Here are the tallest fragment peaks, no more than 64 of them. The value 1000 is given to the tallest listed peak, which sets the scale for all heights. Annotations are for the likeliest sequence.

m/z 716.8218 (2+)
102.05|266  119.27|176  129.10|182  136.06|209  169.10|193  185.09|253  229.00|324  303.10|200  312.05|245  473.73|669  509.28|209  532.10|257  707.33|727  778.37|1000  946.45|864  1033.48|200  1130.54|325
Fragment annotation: 707.33 [y7] | 778.37 [y8 +A] | 946.45 [y10 +PA] | 473.73 [y10 2+] | 1033.48 [y11 +S] | 1130.54 [y12 +P] | 303.10 [b2 +[Acetyl]-ME] | 169.10 [int(PA)] | 185.09 [int(PS)] | 102.05 [E immonium]
Top candidate: [Acetyl]-MEPSPAAGGSETTR - 90%
Error: -0.7 ppm | Explained intensity: 75% | Order not shown by the fragments: M1-E2, P5-A6, G8-R14

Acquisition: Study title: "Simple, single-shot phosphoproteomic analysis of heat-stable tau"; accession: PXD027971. The study's record names Macaca mulatta and Rattus norvegicus. Recorded for this sample: material: dorsolateral prefrontal cortex; time: 7 years of age; age group: young; extract: heat-stable fraction, total lysate (unenriched). Digest: trypsin. For these measurements the instrument was Q Exactive.